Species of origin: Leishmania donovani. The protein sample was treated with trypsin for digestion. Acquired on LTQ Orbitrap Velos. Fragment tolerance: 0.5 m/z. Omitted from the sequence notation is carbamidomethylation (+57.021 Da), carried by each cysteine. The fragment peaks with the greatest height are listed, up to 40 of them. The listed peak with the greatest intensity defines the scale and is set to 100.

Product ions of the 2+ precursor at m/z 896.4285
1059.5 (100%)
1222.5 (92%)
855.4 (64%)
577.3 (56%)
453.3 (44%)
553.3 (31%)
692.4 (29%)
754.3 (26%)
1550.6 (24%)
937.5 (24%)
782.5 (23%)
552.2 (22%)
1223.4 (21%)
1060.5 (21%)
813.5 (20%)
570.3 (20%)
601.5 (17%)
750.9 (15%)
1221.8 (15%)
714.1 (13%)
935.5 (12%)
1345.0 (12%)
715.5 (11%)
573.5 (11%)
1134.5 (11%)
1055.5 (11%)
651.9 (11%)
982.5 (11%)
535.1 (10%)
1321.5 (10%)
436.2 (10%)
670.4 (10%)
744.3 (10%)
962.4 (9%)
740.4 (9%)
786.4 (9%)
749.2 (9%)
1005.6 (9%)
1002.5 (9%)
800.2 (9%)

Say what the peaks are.
- y8+, 1059.5
- y9+, 1222.5
- y6+, 855.4
- y4+, 577.3
- b4-H2O+, 453.3
- b5-NH3+, 553.3
- y5+, 692.4
- y12+, 1550.6
- b8+, 937.5
- b5-H2O+, 552.2
- y9+ 13C, 1223.4
- y8+ 13C, 1060.5
- b5+, 570.3
- b6-H2O+, 715.5
- y10+, 1321.5
- y7+, 1002.5

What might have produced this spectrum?
1) QITQVYGFYDECLR | highly likely